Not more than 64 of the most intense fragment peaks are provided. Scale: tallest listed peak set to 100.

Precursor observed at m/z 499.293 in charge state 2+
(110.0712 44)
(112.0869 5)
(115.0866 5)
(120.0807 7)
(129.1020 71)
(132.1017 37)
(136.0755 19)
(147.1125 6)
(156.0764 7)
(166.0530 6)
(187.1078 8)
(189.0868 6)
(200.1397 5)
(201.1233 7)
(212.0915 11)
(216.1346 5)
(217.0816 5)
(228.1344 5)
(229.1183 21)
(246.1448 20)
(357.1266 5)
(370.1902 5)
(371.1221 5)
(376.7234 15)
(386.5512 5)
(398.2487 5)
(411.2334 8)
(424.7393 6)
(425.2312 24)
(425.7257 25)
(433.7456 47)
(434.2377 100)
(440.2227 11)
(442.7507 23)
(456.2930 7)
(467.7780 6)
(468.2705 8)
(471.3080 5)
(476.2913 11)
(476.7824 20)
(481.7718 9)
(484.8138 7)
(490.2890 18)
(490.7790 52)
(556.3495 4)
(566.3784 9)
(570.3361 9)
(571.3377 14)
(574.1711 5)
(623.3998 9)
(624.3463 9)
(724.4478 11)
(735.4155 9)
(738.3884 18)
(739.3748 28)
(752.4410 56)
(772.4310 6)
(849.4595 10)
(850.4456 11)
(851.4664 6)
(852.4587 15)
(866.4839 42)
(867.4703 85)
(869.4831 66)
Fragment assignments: {"immonium R-NH3": 112.0869, "y1": 132.1017, "y2-H2O": 228.1344, "y2-NH3": 229.1183, "y2": 246.1448, "b7++": 376.7234, "int(RLAG)": 398.2487, "b8-H2O++": 424.7393, "b8-NH3++": 425.2312, "b8++": 433.7456, "precursor-H2O++": 490.2890, "precursor-NH3++": 490.7790, "b5": 566.3784, "b6": 623.3998, "int(PRLAGE)": 624.3463, "a7": 724.4478, "b7-NH3": 735.4155, "b7": 752.4410, "y7": 772.4310, "b8-NH3": 849.4595, "y8-H2O": 851.4664, "y8-NH3": 852.4587, "b8": 866.4839, "y8": 869.4831}
Proposed sequence: KPRLAGENL
Certainty: very high, 99%
Modifications: none
Chemical formula: C43H76N14O13
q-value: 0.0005
Taxon: Homo sapiens
Neutral mass: 996.571 Da

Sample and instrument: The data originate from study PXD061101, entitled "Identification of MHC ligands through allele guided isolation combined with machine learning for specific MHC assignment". The sample was sourced from Homo sapiens. Recorded for this sample: strain: LP-1; material: cell line MHC class I immunopeptides; extract: 35% acetonitrile C18 elution. The analysis was done without digesting the sample with a protease. Spectra were acquired by HCD fragmentation; the instrument was Q Exactive.